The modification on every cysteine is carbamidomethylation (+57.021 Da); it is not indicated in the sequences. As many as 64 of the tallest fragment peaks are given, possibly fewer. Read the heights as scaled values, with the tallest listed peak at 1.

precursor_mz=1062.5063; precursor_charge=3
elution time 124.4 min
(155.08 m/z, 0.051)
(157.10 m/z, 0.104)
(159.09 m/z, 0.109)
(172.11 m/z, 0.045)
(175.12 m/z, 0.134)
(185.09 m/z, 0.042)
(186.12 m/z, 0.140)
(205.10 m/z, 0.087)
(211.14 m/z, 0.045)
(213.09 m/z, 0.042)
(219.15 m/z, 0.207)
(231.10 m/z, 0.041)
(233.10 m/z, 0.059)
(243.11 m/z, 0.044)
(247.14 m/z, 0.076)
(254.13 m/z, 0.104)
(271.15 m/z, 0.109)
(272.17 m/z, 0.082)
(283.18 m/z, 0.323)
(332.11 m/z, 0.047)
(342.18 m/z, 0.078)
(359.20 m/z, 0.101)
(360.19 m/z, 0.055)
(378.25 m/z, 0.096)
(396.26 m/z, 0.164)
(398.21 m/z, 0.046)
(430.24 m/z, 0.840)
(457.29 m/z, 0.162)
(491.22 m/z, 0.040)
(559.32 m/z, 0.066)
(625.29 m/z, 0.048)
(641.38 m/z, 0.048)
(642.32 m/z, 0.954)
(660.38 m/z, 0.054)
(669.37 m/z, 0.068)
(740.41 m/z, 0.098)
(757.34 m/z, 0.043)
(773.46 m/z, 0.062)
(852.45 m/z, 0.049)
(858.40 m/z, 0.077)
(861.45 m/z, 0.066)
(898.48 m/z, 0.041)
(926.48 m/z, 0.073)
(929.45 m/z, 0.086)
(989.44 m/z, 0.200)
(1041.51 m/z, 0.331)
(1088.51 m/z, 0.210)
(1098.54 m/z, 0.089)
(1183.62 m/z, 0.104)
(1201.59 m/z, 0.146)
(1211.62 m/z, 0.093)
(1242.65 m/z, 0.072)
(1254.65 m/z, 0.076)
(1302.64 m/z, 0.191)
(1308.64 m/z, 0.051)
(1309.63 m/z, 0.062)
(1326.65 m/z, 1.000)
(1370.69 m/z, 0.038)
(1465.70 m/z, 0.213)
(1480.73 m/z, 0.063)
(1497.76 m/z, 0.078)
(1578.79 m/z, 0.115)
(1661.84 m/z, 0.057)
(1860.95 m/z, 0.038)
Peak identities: 159.09 -> immonium W | 175.12 -> y1 | 219.15 -> a2 | 247.14 -> b2 | 272.17 -> y2 | 457.29 -> y4 | 929.45 -> y8 | 1242.65 -> y11 | 1370.69 -> y12 | 1661.84 -> y14
Likeliest peptide: FVDTDIWNQYLEYQQSLINENDGKPR (probable, 90%)
PTMs: none | Formula: C142H209N37O47 | Theoretical neutral mass: 3184.5102 Da | Precursor mass error: -4.1 ppm | Backbone bonds with an ion: 8 of 25 | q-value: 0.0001 | Protein's organism: Felis catus | Precursor neutral mass: 3184.497 Da | Order taken from the database: F1-V2, D3-E12, Y13-Q14, S16-I18, N19-D22, G23-K24

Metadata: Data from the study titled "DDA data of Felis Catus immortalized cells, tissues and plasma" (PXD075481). The specimen is from Felis catus. Sample conditions: material: brain tissue; health: healthy. Digest: trypsin. Which instrument and fragmentation? Q Exactive HF and HCD.